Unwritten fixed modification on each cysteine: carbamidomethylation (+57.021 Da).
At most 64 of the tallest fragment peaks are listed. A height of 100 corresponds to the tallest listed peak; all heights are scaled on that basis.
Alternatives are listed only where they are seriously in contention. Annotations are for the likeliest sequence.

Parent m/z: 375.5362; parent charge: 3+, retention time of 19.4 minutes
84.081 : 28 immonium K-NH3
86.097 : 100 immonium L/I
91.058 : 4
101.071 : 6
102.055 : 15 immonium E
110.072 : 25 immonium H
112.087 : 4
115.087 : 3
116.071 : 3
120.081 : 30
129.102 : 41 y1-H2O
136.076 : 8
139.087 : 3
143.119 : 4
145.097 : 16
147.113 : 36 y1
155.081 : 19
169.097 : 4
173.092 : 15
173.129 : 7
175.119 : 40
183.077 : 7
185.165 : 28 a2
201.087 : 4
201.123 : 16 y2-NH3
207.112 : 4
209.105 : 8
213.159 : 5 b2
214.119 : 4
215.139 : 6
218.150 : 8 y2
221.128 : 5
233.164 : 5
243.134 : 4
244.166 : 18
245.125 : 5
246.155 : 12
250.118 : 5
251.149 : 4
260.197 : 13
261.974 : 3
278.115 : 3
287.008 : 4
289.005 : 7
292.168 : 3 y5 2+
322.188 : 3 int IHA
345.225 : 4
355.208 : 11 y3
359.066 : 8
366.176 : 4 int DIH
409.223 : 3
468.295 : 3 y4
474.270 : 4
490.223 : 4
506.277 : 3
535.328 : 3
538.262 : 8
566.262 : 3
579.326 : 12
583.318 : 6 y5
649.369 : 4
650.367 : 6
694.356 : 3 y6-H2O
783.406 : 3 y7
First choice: VIEAEDIHAK, confident
PTMs: none; Monoisotopic mass: 1123.5873 Da; Mass error: -0.5 ppm; Explained intensity: 49%; Backbone bonds with an ion: 7 of 9; Source protein: Methanethiol oxidase (SELENBP1, A0A8C0SJE9); Observed mass: 1123.587 Da

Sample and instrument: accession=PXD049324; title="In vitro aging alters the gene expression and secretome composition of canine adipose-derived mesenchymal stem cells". The sample was sourced from Canis lupus familiaris. Experimental condition: strain: adipose-derived mesenchymal stem cells; material: secretome (conditioned culture medium); health: healthy donor; medium: serum-free DMEM low glucose, 48 h; extract: TCA/deoxycholate protein precipitation, trypsin digest. The protease used was trypsin. The peptides were measured on Q Exactive Plus.